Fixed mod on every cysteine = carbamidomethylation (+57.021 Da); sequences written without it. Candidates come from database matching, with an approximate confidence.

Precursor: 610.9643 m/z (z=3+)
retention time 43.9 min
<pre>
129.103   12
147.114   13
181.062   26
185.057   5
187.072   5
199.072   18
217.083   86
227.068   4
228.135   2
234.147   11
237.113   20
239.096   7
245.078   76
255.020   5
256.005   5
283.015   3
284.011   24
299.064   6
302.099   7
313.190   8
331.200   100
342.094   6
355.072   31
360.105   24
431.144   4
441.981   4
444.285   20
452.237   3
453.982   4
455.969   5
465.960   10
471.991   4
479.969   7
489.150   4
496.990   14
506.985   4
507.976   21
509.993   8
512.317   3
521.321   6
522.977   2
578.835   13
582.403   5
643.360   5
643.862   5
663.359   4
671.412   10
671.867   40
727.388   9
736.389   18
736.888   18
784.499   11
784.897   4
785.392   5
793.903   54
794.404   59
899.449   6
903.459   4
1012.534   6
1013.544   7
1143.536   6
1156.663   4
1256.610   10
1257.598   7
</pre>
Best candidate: DEDEGEDEKLNILPSK (99%)
Precursor error: +9.8 ppm; Share of listed intensity explained: 69%; Taxon: Homo sapiens; Measured neutral mass: 1829.871 Da; Order taken from the database: D1-E2, E8-K9, N11-I12
Fragment matches: {"y1-18": 129.103, "y1": 147.114, "EG internal": 187.072, "a2": 217.083, "b2-18": 227.068, "LN internal": 228.135, "y2": 234.147, "b2": 245.078, "DEG internal": 302.099, "y3-18": 313.190, "y3": 331.200, "b3-18": 342.094, "b3": 360.105, "EDEG internal": 431.144, "y4": 444.285, "b4": 489.150, "y9-18^2": 512.317, "y9^2": 521.321, "y10^2": 578.835, "y11^2": 643.360, "y11^2 iso1": 643.862, "y12-17^2": 663.359, "y6": 671.412, "y12^2": 671.867, "y13-18^2": 727.388, "y13^2": 736.389, "y13^2 iso1": 736.888, "y7": 784.499, "y14-18^2": 784.897, "y14-17^2": 785.392, "y14^2": 793.903, "y14^2 iso1": 794.404, "y10": 1156.663}

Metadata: Derived from Homo sapiens. Precursors were fragmented using HCD.